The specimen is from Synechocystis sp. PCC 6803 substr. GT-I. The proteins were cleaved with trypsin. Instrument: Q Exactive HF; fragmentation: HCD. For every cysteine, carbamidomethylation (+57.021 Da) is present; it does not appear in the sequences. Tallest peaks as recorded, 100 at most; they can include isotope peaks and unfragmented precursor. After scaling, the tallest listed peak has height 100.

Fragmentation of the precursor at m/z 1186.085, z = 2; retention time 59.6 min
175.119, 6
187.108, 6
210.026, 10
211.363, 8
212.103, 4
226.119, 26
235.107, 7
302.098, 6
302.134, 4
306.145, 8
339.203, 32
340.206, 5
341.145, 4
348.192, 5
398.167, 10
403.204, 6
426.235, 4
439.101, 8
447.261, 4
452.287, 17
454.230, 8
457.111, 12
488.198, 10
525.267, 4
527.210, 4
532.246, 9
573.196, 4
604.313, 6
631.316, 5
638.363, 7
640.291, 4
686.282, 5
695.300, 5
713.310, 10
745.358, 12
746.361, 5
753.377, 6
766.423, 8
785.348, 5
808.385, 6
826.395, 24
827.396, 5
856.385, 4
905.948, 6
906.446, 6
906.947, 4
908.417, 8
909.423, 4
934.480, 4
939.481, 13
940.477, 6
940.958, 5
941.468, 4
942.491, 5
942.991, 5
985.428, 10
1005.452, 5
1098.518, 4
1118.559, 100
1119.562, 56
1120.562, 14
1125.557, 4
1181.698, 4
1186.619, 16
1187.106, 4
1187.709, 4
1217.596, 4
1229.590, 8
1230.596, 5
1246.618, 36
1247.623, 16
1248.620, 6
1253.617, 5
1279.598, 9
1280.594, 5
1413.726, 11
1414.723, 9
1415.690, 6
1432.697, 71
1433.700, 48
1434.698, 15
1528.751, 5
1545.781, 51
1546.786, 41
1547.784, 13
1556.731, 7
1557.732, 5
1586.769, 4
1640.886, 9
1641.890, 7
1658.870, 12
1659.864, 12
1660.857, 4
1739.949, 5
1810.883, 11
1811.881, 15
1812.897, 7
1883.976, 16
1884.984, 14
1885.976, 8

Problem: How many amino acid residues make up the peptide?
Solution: Peptide length = 20 residues.

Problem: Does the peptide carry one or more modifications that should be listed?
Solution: No, nothing to report.

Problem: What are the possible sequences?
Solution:
* SVDADPQIIWQPLYNVENNR (confidence 99%)

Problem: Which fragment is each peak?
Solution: 175.119 [y1], 187.108 [b2], 226.119 [int(PQ)], 302.098 [int(DAD)], 302.134 [b3], 339.203 [int(PQI)], 340.206 [int(PQI)+i], 341.145 [int(DPQ)], 403.204 [y3], 452.287 [int(PQII)], 454.230 [int(DPQI)], 488.198 [b5], 532.246 [y4], 631.316 [y5], 638.363 [int(PQIIW)], 695.300 [b7-18], 713.310 [b7], 745.358 [y6], 746.361 [y6+i], 766.423 [int(PQIIWQ)], 808.385 [b8-18], 826.395 [b8], 827.396 [b8+i], 908.417 [y7], 909.423 [y7+i], 939.481 [b9], 940.477 [b9+i], 942.491 [y15^2], 942.991 [y15^2+i], 1118.559 [y9], 1119.562 [y9+i], 1120.562 [y9+2i], 1125.557 [b10], 1229.590 [y10-17], 1230.596 [y10-17+i], 1246.618 [y10], 1247.623 [y10+i], 1248.620 [y10+2i], 1253.617 [b11], 1432.697 [y11], 1433.700 [y11+i], 1434.698 [y11+2i], 1528.751 [y12-17], 1545.781 [y12], 1546.786 [y12+i], 1547.784 [y12+2i], 1658.870 [y13], 1659.864 [y13+i], 1660.857 [y13+2i], 1883.976 [y15], 1884.984 [y15+i], 1885.976 [y15+2i]

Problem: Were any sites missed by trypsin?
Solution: No, none.